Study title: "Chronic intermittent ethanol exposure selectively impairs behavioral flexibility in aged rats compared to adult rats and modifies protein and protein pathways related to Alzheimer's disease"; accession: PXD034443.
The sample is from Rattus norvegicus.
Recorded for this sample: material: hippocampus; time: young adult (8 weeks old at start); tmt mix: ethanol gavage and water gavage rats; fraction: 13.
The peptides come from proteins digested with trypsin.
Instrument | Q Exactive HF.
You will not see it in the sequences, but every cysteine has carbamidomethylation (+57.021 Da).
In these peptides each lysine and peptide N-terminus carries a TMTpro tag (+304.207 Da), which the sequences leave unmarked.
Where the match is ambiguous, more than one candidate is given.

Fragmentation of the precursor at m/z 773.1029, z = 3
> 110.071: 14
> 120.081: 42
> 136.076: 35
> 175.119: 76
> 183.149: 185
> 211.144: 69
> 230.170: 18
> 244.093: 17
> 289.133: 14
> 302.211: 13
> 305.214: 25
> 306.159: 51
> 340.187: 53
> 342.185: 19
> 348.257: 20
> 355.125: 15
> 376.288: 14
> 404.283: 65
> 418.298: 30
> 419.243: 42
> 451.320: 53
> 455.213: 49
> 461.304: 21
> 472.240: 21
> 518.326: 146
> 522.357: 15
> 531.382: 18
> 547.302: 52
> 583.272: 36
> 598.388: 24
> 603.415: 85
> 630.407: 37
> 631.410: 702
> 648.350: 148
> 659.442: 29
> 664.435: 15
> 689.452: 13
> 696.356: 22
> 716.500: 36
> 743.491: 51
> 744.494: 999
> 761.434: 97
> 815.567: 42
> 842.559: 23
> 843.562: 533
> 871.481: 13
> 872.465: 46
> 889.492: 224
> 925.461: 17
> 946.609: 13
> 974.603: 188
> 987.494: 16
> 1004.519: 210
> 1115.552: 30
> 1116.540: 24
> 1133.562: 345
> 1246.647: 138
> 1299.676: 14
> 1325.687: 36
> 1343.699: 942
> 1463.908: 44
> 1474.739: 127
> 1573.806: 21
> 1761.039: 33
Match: VGGILVMPIEDQLTQIMR
Match confidence: confident
Mods: only the fixed ones
Molecular formula: C96[13C]7H178N24[15N]2O29S2
Calculated mass: 2316.2870 Da
Intensity explained: 91%
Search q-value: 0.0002
Source protein: Protein-L-isoaspartate O-methyltransferase domain-containing protein 1 (Pcmtd1, A0A8I5YBY9)
Position in protein: 190-207
Precursor neutral mass: 2316.287 Da
Order not shown by the fragments: none
Peak assignments: 175.119 y1, 306.159 y2, 419.243 y3, 547.302 y4, 648.350 y5, 761.434 y6, 889.492 y7, 1004.519 y8, 1133.562 y9, 1246.647 y10, 1343.699 y11, 1474.739 y12, 1573.806 y13, 404.283 b1, 461.304 b2, 518.326 b3, 631.410 b4, 744.494 b5, 843.562 b6, 974.603 b7, 289.133 y2-NH3, 871.481 y7-H2O, 872.465 y7-NH3, 987.494 y8-NH3, 1115.552 y9-H2O, 1116.540 y9-NH3, 1325.687 y11-H2O, 376.288 a1, 603.415 a4, 716.500 a5, 815.567 a6, 946.609 a7, 183.149 internal-PI-CO, 211.144 internal-PI, 244.093 internal-DQ, 340.187 internal-PIE, 342.185 internal-MPI, 455.213 internal-PIED, 583.272 internal-PIEDQ, 696.356 internal-PIEDQL, 305.214 intact tag